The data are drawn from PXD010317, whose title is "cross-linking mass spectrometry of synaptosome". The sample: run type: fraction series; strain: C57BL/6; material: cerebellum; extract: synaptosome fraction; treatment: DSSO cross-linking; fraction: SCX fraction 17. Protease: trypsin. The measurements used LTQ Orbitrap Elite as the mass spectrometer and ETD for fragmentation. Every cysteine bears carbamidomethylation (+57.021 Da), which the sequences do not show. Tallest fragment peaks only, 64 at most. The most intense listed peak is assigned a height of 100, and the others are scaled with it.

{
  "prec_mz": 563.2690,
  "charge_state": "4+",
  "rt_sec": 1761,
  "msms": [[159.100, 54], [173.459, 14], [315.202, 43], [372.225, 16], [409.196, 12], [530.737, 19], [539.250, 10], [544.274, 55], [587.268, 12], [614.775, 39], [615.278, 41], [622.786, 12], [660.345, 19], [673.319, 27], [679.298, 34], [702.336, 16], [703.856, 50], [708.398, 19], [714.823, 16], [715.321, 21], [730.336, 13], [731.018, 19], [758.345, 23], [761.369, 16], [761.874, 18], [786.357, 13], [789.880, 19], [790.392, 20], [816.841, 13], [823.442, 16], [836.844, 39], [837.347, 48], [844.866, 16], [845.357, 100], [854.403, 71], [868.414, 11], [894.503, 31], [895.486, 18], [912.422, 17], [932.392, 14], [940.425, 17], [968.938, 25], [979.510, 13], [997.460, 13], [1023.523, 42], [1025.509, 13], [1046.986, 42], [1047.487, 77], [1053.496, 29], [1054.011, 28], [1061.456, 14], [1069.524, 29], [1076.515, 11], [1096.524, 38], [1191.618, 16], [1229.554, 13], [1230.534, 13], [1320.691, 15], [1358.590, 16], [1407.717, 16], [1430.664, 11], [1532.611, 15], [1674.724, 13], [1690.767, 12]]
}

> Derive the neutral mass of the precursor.
The value is 2249.047 Da, the product of (m/z − 1.00728) and 4.

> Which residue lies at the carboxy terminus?
That is arginine (R).

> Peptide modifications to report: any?
Negative.

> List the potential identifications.
1. ESPRPPAAAEAPAGSDGEDGGRR (confidence 98%)

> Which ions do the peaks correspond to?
{"z1+": 159.100, "z2+": 315.202, "z3+": 372.225, "z5+": 544.274, "z13++": 614.775, "z13++ 13C": 615.278, "c14++": 660.345, "z6+": 673.319, "z14++": 679.298, "z22+++": 702.336, "c15++": 703.856, "z15++": 714.823, "z15++ 13C": 715.321, "z7+": 730.336, "c16++": 761.369, "c16++ 13C": 761.874, "c17++": 789.880, "c8+": 823.442, "z8+": 845.357, "c18++": 854.403, "z9+": 932.392, "c20++": 940.425, "c21++": 968.938, "c10+": 1023.523, "c22++": 1046.986, "c22++ 13C": 1047.487, "z11+H+": 1061.456, "c12+": 1191.618, "z13+H+": 1229.554, "z14+H+": 1358.590}